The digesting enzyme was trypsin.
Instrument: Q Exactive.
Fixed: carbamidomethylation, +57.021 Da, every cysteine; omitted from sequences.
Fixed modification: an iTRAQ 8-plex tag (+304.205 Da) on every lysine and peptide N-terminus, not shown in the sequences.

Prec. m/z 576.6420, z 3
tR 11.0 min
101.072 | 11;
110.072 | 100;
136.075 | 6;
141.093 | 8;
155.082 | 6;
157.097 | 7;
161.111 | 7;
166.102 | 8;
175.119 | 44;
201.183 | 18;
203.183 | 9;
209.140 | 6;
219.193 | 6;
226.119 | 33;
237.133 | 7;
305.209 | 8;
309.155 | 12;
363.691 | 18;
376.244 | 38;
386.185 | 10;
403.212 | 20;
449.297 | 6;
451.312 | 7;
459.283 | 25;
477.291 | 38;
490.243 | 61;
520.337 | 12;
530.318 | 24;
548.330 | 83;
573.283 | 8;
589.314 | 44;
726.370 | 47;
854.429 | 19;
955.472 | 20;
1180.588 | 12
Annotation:
m/z 175.119: y1
m/z 403.212: y3
m/z 490.243: y4
m/z 589.314: y5
m/z 726.370: y6
m/z 363.691: y6++
m/z 854.429: y7
m/z 955.472: y8
m/z 1180.588: y10
m/z 376.244: b1
m/z 477.291: b2
m/z 548.330: b3
m/z 386.185: y3-NH3
m/z 459.283: b2-H2O
m/z 530.318: b3-H2O
m/z 449.297: a2
m/z 520.337: a3
m/z 209.140: HV-CO internal
m/z 226.119: PQ internal
m/z 237.133: HV internal
m/z 101.072: immonium Q
m/z 110.072: immonium H
m/z 305.209: intact tag
Proposed peptides:
* ATAPQTQHVSPMR 0.99
PTMs: only the fixed ones; Molecular formula: C66[13C]7H122N23[15N]O22S; Calculated mass: 1726.9091 Da; Mass error: -2.9 ppm; Explained intensity: 87%; Neutral mass: 1726.904 Da